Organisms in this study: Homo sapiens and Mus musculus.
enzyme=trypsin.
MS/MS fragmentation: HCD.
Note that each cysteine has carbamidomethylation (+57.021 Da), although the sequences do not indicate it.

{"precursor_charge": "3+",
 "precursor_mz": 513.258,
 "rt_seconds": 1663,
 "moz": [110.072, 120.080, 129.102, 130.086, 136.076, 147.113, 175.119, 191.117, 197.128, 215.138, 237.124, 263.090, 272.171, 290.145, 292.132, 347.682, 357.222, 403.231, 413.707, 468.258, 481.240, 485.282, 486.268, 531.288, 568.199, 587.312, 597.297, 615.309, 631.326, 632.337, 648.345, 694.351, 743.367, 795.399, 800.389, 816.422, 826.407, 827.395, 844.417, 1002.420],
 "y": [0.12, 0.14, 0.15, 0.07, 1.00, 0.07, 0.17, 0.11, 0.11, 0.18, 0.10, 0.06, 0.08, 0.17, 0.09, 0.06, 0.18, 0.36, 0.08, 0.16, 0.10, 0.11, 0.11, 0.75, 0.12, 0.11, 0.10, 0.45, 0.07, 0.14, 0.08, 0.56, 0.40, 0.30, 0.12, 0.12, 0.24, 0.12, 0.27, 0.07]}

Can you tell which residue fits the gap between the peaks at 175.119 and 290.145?
The interval measures 115.026 and matches serine (S) with formylation, residue mass 115.027.

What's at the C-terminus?
R, that is, arginine.

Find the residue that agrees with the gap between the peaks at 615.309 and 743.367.
It works out to 128.058, which fits glutamine (Q) (residue mass 128.059).

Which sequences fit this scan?
ERISEQTYQLS(fo)R 90%

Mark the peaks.
| m/z | ion |
|---|---|
| 136.08 | imm Y |
| 175.12 | y1 |
| 191.12 | b3-H2O 2+ |
| 290.15 | y2 |
| 347.68 | y5 2+ |
| 357.22 | int RIS |
| 403.23 | y3 |
| 413.71 | b7-H2O 2+ |
| 468.26 | b4-H2O |
| 486.27 | b4 |
| 531.29 | y4 |
| 587.31 | a5 |
| 597.30 | b5-H2O |
| 615.31 | b5 |
| 694.35 | y5 |
| 743.37 | b6 |
| 795.40 | y6 |
| 816.42 | a7 |
| 826.41 | b7-H2O |
| 827.40 | b7-NH3 |
| 844.42 | b7 |

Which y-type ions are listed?
y1, y2, y3, y4, y5 and y6.

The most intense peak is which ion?
The ion imm Y accounts for m/z 136.076: the immonium ion of tyrosine.

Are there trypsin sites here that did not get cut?
No cut occurred after R2, so the count is 1.